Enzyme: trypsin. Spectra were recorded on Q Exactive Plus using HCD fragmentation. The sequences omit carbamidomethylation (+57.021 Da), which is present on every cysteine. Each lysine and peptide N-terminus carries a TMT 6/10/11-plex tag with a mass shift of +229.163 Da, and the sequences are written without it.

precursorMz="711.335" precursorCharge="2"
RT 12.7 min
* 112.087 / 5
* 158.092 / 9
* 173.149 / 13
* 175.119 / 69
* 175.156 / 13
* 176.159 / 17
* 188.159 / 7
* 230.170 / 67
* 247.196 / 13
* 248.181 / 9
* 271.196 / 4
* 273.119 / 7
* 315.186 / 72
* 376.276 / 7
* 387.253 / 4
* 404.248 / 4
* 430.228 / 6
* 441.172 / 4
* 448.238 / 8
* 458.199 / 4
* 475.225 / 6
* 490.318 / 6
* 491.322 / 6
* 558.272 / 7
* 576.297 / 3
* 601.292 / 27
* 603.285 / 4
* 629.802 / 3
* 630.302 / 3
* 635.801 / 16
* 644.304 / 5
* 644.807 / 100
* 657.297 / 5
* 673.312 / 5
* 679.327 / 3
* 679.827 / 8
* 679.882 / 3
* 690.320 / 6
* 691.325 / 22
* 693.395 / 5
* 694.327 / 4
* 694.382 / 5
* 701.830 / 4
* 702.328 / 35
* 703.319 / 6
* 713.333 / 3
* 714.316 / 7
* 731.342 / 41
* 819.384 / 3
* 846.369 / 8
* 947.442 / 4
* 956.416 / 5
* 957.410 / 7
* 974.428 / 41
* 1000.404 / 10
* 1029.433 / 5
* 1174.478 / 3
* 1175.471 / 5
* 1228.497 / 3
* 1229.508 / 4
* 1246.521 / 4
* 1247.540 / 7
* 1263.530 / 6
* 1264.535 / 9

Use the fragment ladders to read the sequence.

Precursor neutral mass is 1420.655 Da (m/z 711.335, charge state 2+).

y-ion ladder, read starting at the C-terminus, from H2O plus a proton (19.018):
y1 175.119: +156.101 = R
y? 475.225: +300.106 = a gap that may be H + Y, or N + W (this step gives no order)
y? 603.285: +128.060 = Q
y? 731.342: +128.057 = Q
y? 846.369: +115.027 = D
y? 974.428: +128.059 = Q
What remains between the final y ion and the whole peptide (MH+)? 447.23 = a gap that may be A + M(+15.99), or M + S, after taking off the terminal +229.16 (this step gives no order)

The b ions, taken from the N-terminus, build up from a proton (1.007):
b? 448.238: +447.231 = a gap that may be A + M(+15.99), or M + S, after taking off the terminal +229.16 (this step gives no order)
b? 576.297: +128.059 = Q
b? 691.325: +115.028 = D
b? 819.384: +128.059 = Q
b? 947.442: +128.058 = Q
b? 1247.540: +300.098 = residues not identified by this step
The whole peptide (MH+ - H2O) lies 156.11 above the last b ion, matching R

Putting the steps together: [gap 447.231]QDQQ[gap 300.098]R. This is not a full sequence.

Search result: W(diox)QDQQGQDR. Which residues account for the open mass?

(tmt)-W(diox) weighs 447.232, for the gap of 447.231.
GQD weighs 300.107, for the gap of 300.098.
Whole peptide: calculated 1420.653 Da, measured 1420.655.

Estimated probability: 90%
Peak assignments:
* 175.119 = y1
* 230.170 = whole tag
* 974.428 = y8
* 731.342 = y6
* 702.328 = precursor-H2O^2
* 691.325 = b3
* 158.092 = y1-NH3
* 448.238 = b1
* 846.369 = y7
* 1247.540 = b8
* 273.119 = y2-NH3
* 714.316 = y6-NH3
* 957.410 = y8-NH3
* 475.225 = y4
* 673.312 = b3-H2O
* 112.087 = imm R-NH3
* 956.416 = y8-H2O
* 947.442 = b5
* 603.285 = y5
* 458.199 = y4-NH3
* 819.384 = b4
* 576.297 = b2
* 713.333 = y6-H2O